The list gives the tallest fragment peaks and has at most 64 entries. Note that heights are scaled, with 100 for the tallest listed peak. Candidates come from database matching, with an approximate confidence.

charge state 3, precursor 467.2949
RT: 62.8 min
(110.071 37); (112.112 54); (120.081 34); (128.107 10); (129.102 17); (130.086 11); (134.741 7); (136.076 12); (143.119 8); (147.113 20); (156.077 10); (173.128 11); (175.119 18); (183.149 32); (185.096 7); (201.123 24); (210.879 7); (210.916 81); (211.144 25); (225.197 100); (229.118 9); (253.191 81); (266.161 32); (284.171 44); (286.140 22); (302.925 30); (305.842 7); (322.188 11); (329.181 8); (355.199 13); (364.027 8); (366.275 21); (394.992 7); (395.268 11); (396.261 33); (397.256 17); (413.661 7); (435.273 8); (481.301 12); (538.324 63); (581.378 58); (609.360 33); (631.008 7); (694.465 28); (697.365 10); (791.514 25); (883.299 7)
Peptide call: [+26.0157]-LLLDGAPLIAIHK
ID confidence: highly likely, 90%
Lower-ranked matches: none
Mods: an acetaldehyde adduct on the N-terminus
Mass error: +2.1 ppm
Matched intensity: 73%
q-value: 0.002
Fragment ions:
a2+	225.197
b2+	253.191
b5+	538.324
y5+	581.378
a1+	112.112
y2+	284.171
H immonium	110.071
b6+	609.360
y7++	396.261
internal PL-CO	183.149
y2-H2O+	266.161
y6+	694.465
internal PL	211.144
y7+	791.514
internal LD-CO	201.123
internal LDG	286.140
b3+	366.275
y1+	147.113
y3+	397.256
y1-H2O+	129.102
b4+	481.301
y1-NH3+	130.086
internal AIH	322.188
internal APLI	395.268
internal LD	229.118
internal IAIH	435.273

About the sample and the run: The biological material was derived from Homo sapiens. Protease: trypsin. Mass spectrometer Orbitrap Fusion Lumos, fragmentation HCD.